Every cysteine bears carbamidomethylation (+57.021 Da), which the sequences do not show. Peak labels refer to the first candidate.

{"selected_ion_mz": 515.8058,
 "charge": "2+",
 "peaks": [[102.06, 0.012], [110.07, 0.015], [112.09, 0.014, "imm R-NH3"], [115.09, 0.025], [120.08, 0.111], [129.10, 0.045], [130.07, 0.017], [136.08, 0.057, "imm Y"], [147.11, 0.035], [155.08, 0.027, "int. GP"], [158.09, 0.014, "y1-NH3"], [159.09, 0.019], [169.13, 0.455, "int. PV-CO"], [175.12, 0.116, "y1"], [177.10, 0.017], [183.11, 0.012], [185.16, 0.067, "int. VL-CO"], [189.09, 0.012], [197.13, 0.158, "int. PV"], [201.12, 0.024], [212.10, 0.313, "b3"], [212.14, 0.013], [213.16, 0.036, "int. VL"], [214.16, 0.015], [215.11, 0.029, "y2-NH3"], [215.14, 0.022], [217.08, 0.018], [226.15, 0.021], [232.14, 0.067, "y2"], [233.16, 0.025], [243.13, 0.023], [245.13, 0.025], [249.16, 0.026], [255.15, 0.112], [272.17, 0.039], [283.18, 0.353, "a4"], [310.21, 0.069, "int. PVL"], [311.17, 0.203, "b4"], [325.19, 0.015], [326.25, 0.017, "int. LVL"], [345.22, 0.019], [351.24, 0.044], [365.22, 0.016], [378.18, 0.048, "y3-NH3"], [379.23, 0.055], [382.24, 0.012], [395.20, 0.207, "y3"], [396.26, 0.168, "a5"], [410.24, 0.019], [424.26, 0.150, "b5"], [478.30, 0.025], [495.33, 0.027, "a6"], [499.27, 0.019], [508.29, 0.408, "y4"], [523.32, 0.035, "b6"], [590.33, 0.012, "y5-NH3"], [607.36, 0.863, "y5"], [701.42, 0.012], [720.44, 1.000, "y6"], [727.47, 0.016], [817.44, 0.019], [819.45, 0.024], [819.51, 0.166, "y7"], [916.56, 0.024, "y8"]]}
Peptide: GGPVLVLYGR
Reliability: 0.99
PTMs: none
Chemical formula: C48H79N13O12
Error: -0.1 ppm
Matched intensity: 84%
Bonds covered: 8 of 9
Neutral mass: 1029.597 Da
Stretches of unproven order: none

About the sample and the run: The specimen is from Nicotiana benthamiana. Recorded for this sample: material: leaf; extract: streptavidin-enriched biotinylated proteins; treatment: biotin labelling; method: Q Exactive HF, top7; pooled peak list. The digestion used trypsin. Processing: isotope clusters collapsed and converted to charge 1; other peaks left as measured.